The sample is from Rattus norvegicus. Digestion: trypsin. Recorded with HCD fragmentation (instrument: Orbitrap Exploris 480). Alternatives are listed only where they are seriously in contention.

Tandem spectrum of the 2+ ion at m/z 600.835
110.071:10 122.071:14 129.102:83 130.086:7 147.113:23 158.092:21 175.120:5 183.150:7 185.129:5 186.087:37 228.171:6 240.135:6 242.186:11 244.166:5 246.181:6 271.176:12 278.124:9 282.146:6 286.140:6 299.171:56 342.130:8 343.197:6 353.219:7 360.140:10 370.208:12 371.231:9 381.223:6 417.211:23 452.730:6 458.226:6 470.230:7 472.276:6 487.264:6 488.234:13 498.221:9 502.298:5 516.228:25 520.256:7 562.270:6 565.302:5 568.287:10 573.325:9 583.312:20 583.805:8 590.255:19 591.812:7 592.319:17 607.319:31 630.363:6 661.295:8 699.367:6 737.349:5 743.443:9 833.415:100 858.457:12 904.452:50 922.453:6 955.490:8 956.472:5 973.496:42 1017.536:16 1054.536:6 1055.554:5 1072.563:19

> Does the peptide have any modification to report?
No modifications to list.

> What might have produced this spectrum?
KVDDLQQQVK (0.99)

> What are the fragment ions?
147.113 y1, 246.181 y2, 502.298 y4, 630.363 y5, 743.443 y6, 973.496 y8, 1072.563 y9, 228.171 b2, 343.197 b3, 458.226 b4, 699.367 b6, 955.490 b8, 129.102 y1-H2O, 130.086 y1-NH3, 956.472 y8-NH3, 592.319 precursor-NH3 2+, 370.208 int(LQQ)

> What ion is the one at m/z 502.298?
mz=502.298; ion=y4; description=the last 4 residues (QQVK), charge 1+

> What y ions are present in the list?
y1, y2, y4, y5, y6, y8 and y9.

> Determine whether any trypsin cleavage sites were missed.
Missed cleavage count: 1; located after K1.